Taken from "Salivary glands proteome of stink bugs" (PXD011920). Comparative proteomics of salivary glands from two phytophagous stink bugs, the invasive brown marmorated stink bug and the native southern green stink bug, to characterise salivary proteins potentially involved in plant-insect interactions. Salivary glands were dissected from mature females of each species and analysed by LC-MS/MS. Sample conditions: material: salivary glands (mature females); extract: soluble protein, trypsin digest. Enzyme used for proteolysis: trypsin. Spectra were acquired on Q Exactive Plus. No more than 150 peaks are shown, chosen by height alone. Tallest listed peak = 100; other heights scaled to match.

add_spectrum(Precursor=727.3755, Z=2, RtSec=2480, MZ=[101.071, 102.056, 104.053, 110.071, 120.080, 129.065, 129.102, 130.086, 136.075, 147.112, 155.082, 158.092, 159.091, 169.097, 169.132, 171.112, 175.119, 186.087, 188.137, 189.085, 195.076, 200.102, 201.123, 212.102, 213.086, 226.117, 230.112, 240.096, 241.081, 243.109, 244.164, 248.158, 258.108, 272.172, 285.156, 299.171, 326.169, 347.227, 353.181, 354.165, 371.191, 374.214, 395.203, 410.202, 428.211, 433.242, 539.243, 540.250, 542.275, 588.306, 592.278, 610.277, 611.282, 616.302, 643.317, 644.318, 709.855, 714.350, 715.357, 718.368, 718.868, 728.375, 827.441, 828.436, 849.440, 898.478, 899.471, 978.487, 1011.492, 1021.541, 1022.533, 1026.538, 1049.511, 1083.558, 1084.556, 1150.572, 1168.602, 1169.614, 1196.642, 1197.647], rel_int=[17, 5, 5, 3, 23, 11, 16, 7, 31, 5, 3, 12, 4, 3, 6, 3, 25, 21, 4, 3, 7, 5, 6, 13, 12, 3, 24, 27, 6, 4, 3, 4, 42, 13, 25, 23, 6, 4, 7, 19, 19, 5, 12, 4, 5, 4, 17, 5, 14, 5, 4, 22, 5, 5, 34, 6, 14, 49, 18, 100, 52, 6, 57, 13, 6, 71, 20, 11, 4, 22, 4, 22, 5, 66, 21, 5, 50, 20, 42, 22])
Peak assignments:
m/z 175.119: y1 +R
m/z 395.203: y3 +GY
m/z 542.275: y4 +F
m/z 643.317: y5 +T
m/z 714.350: y6 +A
m/z 827.441: y7 +L
m/z 898.478: y8 +A
m/z 1026.538: y9 +Q
m/z 1083.558: y10 +G
m/z 1196.642: y11 +L
m/z 258.108: b2 +QE
m/z 371.191: b3 +L
m/z 428.211: b4 +G
m/z 158.092: y1-17
m/z 240.096: b2-18
m/z 241.081: b2-17
m/z 353.181: b3-18
m/z 354.165: b3-17
m/z 410.202: b4-18
m/z 539.243: b5-17
m/z 610.277: b6-17
m/z 101.071: a1
m/z 230.112: a2
m/z 718.368: precursor-18^2
m/z 171.112: LG internal
m/z 186.087: GQ internal
m/z 200.102: QA internal
m/z 299.171: LGQ internal
m/z 433.242: LATF internal
m/z 102.056: imm E
m/z 120.080: imm F
m/z 136.075: imm Y
m/z 540.250: b5-17 iso1
m/z 611.282: b6-17 iso1
m/z 644.318: y5 iso1
m/z 715.357: y6 iso1
m/z 718.868: precursor-18^2 iso1
m/z 1084.556: y10 iso1
m/z 1197.647: y11 iso1
Best match: QELGQALATFGYR - high, 99%
Modifications: none
Elemental formula: C65H100N18O20
Precursor error: +0.2 ppm
Share of listed intensity explained: 72%
Bond coverage: 10 of 12
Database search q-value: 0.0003
Observed mass: 1452.736 Da
Residues whose order the peaks leave open: Q1-E2, G11-Y12